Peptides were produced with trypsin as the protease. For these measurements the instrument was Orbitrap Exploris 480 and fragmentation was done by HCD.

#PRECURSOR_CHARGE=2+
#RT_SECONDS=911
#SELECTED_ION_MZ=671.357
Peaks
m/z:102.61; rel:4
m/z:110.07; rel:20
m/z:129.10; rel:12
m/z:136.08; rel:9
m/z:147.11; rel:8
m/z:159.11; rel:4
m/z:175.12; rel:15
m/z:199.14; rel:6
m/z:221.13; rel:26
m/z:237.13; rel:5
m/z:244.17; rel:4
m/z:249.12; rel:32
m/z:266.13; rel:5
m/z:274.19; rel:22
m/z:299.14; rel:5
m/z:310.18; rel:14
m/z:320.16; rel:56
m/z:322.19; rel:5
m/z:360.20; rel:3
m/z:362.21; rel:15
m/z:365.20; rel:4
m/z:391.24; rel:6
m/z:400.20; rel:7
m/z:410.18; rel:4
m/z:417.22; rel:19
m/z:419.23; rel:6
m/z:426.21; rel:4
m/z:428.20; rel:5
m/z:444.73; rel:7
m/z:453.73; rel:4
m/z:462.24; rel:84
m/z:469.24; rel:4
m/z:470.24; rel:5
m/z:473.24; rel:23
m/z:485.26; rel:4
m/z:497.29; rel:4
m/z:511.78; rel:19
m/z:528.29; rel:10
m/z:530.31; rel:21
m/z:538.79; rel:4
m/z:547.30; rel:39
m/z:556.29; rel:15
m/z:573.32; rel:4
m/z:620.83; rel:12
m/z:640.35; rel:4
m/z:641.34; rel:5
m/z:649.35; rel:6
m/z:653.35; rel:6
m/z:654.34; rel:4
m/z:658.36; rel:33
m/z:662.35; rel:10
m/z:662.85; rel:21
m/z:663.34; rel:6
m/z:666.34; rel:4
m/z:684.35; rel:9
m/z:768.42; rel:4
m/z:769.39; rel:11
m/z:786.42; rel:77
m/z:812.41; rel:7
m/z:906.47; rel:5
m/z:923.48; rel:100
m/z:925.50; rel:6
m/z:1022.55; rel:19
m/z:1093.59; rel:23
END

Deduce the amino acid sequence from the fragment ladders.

The neutral mass of the precursor (m/z 671.357, 2+) is 1340.699 Da.

From the C-terminus, the y series, with water plus one proton (19.018) as its origin:
y1 175.12: +156.10 = R
y3 360.20: +185.08 = a gap, perhaps A + N, or G + Q
y4 417.22: +57.02 = G
y5 530.31: +113.09 = L/I
y6 658.36: +128.05 = Q
y7 786.42: +128.06 = Q
y8 923.48: +137.06 = H
y9 1022.55: +99.07 = V
y10 1093.59: +71.04 = A
Mass difference, last y ion to MH+: 248.12 = a gap, perhaps F + T

Starting from a proton (1.007), the b series reads from the N-terminus:
b2 249.12: +248.11 = a gap, perhaps F + T
b3 320.16: +71.04 = A
b4 419.23: +99.07 = V
b5 556.29: +137.06 = H
b6 684.35: +128.06 = Q
b7 812.41: +128.06 = Q

Combined: [gap 248.11]AVHQQLG[gap 185.08]R. These steps give only the mass of each gap. L stands for leucine or isoleucine, which have the same mass.

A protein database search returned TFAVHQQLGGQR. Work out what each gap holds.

248.11 = TF (calculated 248.116)
185.08 = GQ (calculated 185.080)
The whole peptide comes to 1340.695 Da, against 1340.699 measured.

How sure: confident, 99%
Matched peaks: 175.12 [y1], 360.20 [y3], 417.22 [y4], 530.31 [y5], 658.36 [y6], 786.42 [y7], 923.48 [y8], 462.24 [y8^2], 1022.55 [y9], 511.78 [y9^2], 1093.59 [y10], 547.30 [y10^2], 620.83 [y11^2], 249.12 [b2], 320.16 [b3], 419.23 [b4], 556.29 [b5], 684.35 [b6], 812.41 [b7], 400.20 [y4-NH3], 641.34 [y6-NH3], 769.39 [y7-NH3], 453.73 [y8-NH3^2], 538.79 [y10-NH3^2], 666.34 [b6-H2O], 221.13 [a2], 391.24 [a4], 528.29 [a5], 662.35 [prec-H2O^2], 662.85 [prec-NH3^2], 237.13 [internal VH], 266.13 [internal HQ], 365.20 [internal VHQ], 110.07 [imm(H)]